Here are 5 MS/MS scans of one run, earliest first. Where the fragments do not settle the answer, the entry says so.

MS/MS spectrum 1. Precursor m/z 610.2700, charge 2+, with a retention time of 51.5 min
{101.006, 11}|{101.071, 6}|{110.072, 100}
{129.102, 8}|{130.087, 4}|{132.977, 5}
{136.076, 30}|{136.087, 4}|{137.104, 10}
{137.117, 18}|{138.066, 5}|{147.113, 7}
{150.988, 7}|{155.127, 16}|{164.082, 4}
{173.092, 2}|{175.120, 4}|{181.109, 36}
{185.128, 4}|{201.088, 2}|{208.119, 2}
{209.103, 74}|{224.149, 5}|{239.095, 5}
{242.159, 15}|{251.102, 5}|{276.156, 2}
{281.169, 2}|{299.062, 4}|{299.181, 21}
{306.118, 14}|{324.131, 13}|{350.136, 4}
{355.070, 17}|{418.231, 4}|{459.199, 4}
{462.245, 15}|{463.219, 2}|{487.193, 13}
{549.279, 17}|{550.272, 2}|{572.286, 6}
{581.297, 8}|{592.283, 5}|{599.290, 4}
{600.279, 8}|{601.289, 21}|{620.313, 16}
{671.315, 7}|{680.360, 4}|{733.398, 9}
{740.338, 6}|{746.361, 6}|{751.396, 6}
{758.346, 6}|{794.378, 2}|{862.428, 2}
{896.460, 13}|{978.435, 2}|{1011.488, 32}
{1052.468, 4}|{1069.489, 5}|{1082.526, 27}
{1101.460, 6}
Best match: HADYLNDDQ(deam)K
Est. probability: 75%
Other candidates: HADYLNDDQK via the M+1 peak (15%)
Either deamidation, or the instrument picked a heavier isotope.
Neutral mass: 1218.525 Da
Annotation, assuming the first: 110.072 Imm-H, 129.102 y1-H2O, 130.087 y1-NH3, 136.076 Imm-Y, 147.113 y1, 181.109 a2, 209.103 b2, 276.156 y2, 306.118 b3-H2O, 324.131 b3, 350.136 internal-ADY, 459.199 a4, 463.219 internal-ADYL, 487.193 b4, 572.286 a5, 600.279 b5

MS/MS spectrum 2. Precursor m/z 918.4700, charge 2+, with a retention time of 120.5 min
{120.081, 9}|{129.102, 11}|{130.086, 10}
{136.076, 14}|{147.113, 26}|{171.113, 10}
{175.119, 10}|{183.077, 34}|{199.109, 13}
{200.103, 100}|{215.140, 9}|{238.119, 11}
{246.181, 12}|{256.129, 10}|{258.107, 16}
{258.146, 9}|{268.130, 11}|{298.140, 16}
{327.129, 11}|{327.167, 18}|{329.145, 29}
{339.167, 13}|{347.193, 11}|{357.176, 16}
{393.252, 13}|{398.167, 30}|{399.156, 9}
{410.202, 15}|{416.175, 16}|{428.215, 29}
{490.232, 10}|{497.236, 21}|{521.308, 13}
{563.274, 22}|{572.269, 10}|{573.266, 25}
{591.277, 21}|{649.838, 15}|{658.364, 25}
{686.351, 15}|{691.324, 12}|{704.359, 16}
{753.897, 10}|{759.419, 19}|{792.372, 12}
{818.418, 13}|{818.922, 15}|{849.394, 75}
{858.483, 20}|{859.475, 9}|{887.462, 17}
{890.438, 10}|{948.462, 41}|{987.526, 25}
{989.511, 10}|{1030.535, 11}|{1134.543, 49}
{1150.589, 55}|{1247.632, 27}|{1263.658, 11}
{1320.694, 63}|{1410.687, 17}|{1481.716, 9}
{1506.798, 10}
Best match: AQESVGIYEVTHQFVK via the M+1 peak
Est. probability: 90%
Modifications: none; Formula: C83H127N21O26; Neutral mass: 1834.925 Da (M+1 peak)
Annotation: 120.081 Imm-F, 129.102 y1-H2O, 130.086 y1-NH3, 136.076 Imm-Y, 147.113 y1, 171.113 internal-GI, 183.077 b2-NH3, 200.103 b2, 246.181 y2, 258.107 internal-QE, 329.145 b3, 393.252 y3, 398.167 b4-H2O, 399.156 b4-NH3, 416.175 b4, 497.236 b5-H2O, 521.308 y4, 572.269 b6, 658.364 y5, 753.897 y13²⁺, 759.419 y6, 818.418 y14²⁺, 818.922 y14²⁺ iso1, 858.483 y7, 987.526 y8, 1150.589 y9, 1320.694 y11, 1506.798 y13

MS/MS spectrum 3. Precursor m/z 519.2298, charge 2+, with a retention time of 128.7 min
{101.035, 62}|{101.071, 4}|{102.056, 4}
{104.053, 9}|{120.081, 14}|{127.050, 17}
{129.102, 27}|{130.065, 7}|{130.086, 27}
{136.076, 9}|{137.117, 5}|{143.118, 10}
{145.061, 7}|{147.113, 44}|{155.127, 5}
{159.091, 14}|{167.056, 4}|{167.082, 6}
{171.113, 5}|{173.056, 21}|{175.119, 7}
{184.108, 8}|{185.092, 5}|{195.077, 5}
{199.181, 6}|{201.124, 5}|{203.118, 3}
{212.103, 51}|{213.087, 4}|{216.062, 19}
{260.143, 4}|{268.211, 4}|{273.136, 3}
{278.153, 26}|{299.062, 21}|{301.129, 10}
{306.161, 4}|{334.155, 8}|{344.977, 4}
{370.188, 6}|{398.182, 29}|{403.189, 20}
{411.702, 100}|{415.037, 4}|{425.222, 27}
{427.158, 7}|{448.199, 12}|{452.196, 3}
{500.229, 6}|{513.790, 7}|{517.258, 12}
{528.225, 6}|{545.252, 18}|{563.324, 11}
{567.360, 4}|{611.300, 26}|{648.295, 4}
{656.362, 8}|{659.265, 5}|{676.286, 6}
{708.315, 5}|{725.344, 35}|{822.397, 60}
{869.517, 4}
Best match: (carb)-GDPNWFMK
Est. probability: 99%
Modifications: carbamylation on the N-terminus; Formula: C47H64N12O13S; Neutral mass: 1036.445 Da
Annotation: 101.035 b1, 104.053 Imm-M, 120.081 Imm-F, 129.102 y1-H2O, 130.086 y1-NH3, 147.113 y1, 159.091 Imm-W, 184.108 internal-PN-CO, 185.092 internal-DP-CO, 212.103 internal-PN, 213.087 internal-DP, 216.062 b2, 260.143 y2-H2O, 273.136 internal-NW-CO, 278.153 y2, 301.129 internal-NW, 306.161 internal-WF-CO, 334.155 internal-WF, 398.182 internal-PNW, 403.189 y6-NH3²⁺, 411.702 y6²⁺, 425.222 y3, 427.158 b4, 448.199 internal-NWF, 545.252 internal-PNWF, 611.300 y4, 676.286 internal-PNWFM, 708.315 y5-NH3, 725.344 y5, 822.397 y6

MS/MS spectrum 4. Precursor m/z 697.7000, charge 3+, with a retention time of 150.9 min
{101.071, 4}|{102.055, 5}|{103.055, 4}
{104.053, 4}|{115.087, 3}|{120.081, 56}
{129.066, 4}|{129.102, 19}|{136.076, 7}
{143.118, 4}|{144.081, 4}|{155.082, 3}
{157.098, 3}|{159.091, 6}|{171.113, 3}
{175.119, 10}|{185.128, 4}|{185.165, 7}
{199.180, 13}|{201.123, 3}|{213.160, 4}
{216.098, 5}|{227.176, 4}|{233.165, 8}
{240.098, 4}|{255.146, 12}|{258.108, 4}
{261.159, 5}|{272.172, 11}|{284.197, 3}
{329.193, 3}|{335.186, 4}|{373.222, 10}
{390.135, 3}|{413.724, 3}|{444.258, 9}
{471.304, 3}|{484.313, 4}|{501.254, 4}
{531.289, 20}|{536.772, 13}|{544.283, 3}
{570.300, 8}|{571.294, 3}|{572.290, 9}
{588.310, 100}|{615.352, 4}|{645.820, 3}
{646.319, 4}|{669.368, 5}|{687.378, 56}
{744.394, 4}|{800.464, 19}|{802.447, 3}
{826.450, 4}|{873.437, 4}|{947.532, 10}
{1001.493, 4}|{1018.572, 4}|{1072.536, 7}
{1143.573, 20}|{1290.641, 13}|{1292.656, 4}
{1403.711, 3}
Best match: KLLEMEEQAAFLVGSATPR via the M+1 peak
Est. probability: 90%
Modifications: none; Formula: C92H152N24O29S; Neutral mass: 2090.078 Da (M+1 peak)
Annotation: 101.071 Imm-Q, 102.055 Imm-E, 104.053 Imm-M, 120.081 Imm-F, 129.102 internal-VG-CO, 157.098 internal-VG, 175.119 y1, 185.165 internal-LV-CO, 199.180 internal-LL-CO, 213.160 internal-LV, 216.098 internal-GSA, 227.176 internal-LL, 233.165 internal-FL-CO, 240.098 internal-EQ-H2O, 255.146 y2-NH3, 258.108 internal-EQ, 261.159 internal-FL, 272.172 y2, 335.186 y7-H2O²⁺, 373.222 y3, 390.135 internal-EME, 444.258 y4, 484.313 b4, 501.254 b8²⁺, 531.289 y5, 536.772 b9²⁺, 570.300 y6-H2O, 572.290 b10²⁺, 588.310 y6, 615.352 b5, 645.820 b11²⁺, 646.319 b11²⁺ iso1, 669.368 y7-H2O, 687.378 y7, 744.394 b6, 800.464 y8, 873.437 b7, 947.532 y9, 1001.493 b8, 1018.572 y10, 1072.536 b9, 1143.573 b10, 1290.641 b11, 1403.711 b12

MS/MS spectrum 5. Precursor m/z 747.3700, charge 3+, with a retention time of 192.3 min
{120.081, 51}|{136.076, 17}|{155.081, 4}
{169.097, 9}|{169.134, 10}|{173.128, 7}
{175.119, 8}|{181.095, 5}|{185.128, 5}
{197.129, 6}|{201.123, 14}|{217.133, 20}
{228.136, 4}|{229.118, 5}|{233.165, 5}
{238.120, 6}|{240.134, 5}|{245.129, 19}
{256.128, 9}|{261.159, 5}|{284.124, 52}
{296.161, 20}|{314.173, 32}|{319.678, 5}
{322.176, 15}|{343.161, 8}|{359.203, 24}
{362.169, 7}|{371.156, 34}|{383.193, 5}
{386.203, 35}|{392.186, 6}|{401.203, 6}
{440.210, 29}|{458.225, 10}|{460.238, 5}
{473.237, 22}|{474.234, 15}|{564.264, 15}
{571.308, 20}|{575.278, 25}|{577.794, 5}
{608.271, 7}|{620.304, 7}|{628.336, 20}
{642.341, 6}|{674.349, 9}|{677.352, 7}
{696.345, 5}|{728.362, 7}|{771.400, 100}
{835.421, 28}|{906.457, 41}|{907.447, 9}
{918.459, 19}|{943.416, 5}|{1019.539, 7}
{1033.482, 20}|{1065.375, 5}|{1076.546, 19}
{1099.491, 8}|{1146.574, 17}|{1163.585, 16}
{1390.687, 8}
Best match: (pyro)-QLPADSPGTPFLDFPVTDSPR
Est. probability: 99%
Modifications: cyclisation to pyroglutamate on the N-terminus; Formula: C102H150N24O33; Neutral mass: 2239.088 Da
Annotation: 120.081 Imm-F, 175.119 y1, 197.129 a2, 238.120 internal-PGT-H2O, 256.128 internal-PGT, 284.124 internal-PAD, 322.176 b3, 343.161 internal-SPGT, 359.203 y3, 371.156 internal-PADS, 386.203 y7²⁺, 473.237 internal-PFLD, 474.234 y4, 575.278 y5, 620.304 internal-PFLDF, 674.349 y6, 771.400 y7, 918.459 y8, 1033.482 y9, 1146.574 y10, 1390.687 y12

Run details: The sample derives from Homo sapiens. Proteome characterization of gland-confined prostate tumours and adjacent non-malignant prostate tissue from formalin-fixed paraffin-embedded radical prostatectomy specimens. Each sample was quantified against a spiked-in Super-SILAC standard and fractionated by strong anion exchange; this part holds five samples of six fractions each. Experimental condition: material: prostate tissue, formalin-fixed paraffin-embedded; method: Super-SILAC spike-in standard, SAX fractionation, Q Exactive; extract: whole cell protein extract, FASP digest. Proteolytic enzyme: trypsin. Fragmentation by HCD.